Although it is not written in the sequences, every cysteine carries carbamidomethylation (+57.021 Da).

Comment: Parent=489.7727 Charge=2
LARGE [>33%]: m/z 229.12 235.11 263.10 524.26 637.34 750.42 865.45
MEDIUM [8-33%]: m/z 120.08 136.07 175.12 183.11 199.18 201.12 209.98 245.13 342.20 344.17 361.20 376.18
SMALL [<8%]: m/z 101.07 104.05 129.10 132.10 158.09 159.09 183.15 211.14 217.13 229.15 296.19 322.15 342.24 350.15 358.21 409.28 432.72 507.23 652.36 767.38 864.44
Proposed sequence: IDLIYWR
Chance of being right: 99%
Alternatives: nothing close
PTMs: none; Chemical formula: C48H71N11O11; Calculated monoisotopic mass: 977.5335 Da; Precursor mass error: -2.7 ppm; Share of listed intensity explained: 58%; Bond coverage: 6 of 6; Source protein: Reticulon-like protein (LOC116292711, A0A6P8HLT4); Peptide ends: one end was not made by the enzyme
Identified fragments: 136.07 [Y immonium] | 158.09 [y1-NH3] | 159.09 [W immonium] | 175.12 [y1] | 201.12 [a2] | 229.12 [b2] | 322.15 [int YW-CO] | 342.20 [b3] | 344.17 [y2-NH3] | 350.15 [int YW] | 361.20 [y2] | 507.23 [y3-NH3] | 524.26 [y3] | 637.34 [y4] | 750.42 [y5] | 865.45 [y6]

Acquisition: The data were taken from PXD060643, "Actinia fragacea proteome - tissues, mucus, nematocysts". The sample is from Actinia fragacea. Sample conditions: extract: SDT buffer protein extract, trypsin digest. Peptides were generated by digestion with trypsin. Acquisition details: instrument Q Exactive HF, fragmentation HCD.